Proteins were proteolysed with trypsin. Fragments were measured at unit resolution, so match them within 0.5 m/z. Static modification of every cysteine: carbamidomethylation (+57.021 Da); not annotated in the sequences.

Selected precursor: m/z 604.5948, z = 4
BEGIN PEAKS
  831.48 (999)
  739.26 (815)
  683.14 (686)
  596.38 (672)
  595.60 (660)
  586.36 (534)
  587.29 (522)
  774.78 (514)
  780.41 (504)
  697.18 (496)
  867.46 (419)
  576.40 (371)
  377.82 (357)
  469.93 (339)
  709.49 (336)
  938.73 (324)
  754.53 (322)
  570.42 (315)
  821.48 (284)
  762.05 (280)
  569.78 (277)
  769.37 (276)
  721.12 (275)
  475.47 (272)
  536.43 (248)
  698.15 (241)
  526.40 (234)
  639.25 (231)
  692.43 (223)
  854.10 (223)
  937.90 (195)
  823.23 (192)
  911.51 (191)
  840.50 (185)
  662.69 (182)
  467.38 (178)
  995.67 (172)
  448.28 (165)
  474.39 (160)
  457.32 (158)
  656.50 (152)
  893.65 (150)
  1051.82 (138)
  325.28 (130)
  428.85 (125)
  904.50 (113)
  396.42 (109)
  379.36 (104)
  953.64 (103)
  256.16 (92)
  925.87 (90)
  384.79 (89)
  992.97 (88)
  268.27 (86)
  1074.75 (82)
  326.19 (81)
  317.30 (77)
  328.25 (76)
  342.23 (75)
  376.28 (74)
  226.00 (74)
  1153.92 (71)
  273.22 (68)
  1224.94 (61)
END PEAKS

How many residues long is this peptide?
Peptide length = 23 residues.

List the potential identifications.
VVQDQIALAINEEVLALEAAGIK[+8.0142]
Confidence: 99%

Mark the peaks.
268.27 [y2], 325.28 [y3], 396.42 [y4], 467.38 [y5], 596.38 [y6], 709.49 [y7], 780.41 [y8], 893.65 [y9], 683.14 [y13 2+], 739.26 [y14 2+], 774.78 [y15 2+], 831.48 [y16 2+], 570.42 [b5], 342.23 [b6 2+], 754.53 [b7], 938.73 [b9], 1051.82 [b10], 762.05 [b14 2+], 854.10 [b16 2+], 1074.75 [b21 2+], 379.36 [y4-NH3], 692.43 [y7-NH3], 867.46 [b8 or y17 2+]